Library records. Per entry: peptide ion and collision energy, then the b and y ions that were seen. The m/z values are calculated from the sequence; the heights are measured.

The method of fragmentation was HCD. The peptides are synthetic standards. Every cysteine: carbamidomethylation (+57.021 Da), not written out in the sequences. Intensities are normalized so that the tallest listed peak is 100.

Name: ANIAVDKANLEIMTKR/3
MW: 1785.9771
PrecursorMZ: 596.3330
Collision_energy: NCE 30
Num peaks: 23
175.119 48 y1
186.087 85 b2
268.155 3 y4^2
299.171 25 b3
324.697 8 y5^2
370.208 8 b4
404.262 9 y3
469.277 3 b5
502.781 5 y8^2
535.302 27 y4
538.300 19 y9^2
584.304 10 b6
602.348 26 y10^2
648.386 29 y5
659.861 37 y11^2
709.395 49 y12^2
712.399 5 b7
744.914 100 y13^2
777.429 20 y6
801.456 41 y14^2
890.513 8 y7
1004.556 11 y8
1075.593 16 y9

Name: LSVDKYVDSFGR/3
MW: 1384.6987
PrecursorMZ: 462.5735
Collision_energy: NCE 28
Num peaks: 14
175.119 8 y1
201.123 23 b2
232.140 4 y2
379.209 7 y3
466.241 26 y4
486.251 23 y8^2
543.764 24 y9^2
581.268 28 y5
593.299 50 y10^2
636.815 100 y11^2
680.336 21 y6
706.377 5 b6
843.400 30 y7
1086.521 5 y9

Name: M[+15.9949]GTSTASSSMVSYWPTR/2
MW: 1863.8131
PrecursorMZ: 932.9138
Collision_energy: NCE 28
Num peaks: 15
175.119 8 y1
205.064 44 b2
276.167 10 y2
306.112 18 b3
373.219 78 y3
559.299 46 y4
809.394 68 y6
908.462 14 y7
1039.503 14 y8
1126.535 36 y9
1213.567 49 y10
1300.599 100 y11
1371.636 55 y12
1472.684 26 y13
1559.716 37 y14

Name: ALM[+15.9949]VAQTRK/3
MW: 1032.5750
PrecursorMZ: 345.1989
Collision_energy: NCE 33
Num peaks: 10
147.113 54 y1
185.128 9 b2
302.182 10 y5^2
303.214 3 y2
332.164 4 b3
351.716 6 y6^2
404.262 14 y3
532.320 35 y4
603.357 100 y5
702.426 32 y6